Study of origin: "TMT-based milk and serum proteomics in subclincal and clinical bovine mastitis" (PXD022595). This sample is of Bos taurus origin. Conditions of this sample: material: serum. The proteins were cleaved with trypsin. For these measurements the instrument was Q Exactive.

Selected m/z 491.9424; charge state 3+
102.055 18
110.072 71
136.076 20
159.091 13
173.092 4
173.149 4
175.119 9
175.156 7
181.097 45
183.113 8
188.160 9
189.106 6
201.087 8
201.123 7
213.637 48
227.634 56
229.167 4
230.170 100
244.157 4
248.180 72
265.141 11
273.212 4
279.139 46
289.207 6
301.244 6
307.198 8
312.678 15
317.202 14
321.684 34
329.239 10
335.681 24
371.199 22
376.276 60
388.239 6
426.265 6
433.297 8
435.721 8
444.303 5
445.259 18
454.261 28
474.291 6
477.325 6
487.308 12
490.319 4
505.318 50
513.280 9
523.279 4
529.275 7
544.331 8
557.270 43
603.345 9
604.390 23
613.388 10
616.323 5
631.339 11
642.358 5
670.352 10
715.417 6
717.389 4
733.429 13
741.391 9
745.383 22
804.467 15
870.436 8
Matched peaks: 376.276 y1 +K[TMT6plex] | 505.318 y2 +E | 604.390 y3 +V | 733.429 y4 +E | 804.467 y5 +A | 317.202 b1 +[TMT6plex]-S | 454.261 b2 +H | 227.634 b2(2+) | 557.270 b3 +C | 279.139 b3(2+) | 670.352 b4 +I | 335.681 b4(2+) | 741.391 b5 +A | 371.199 b5(2+) | 870.436 b6 +E | 435.721 b6(2+) | 487.308 y2-H2O | 244.157 y2-H2O(2+) | 715.417 y4-H2O | 289.207 a1 | 426.265 a2 | 529.275 a3 | 642.358 a4 | 173.092 internal AE-CO | 201.087 internal AE | 102.055 immonium E | 110.072 immonium H | 230.170 tag ion
Call: [TMT6plex]-SHCIAEVEK[TMT6plex] (prob. 0.99)
Modified residues: a TMT 6/10/11-plex tag on the N-terminus and a TMT 6/10/11-plex tag on K9
Theoretical neutral mass: 1472.8063 Da
Precursor error: -0.6 ppm
Intensity explained: 59%
Protein match: Albumin (ALB, P02769)
Residues: 310-318
Organism: Bos taurus
Measured neutral mass: 1472.805 Da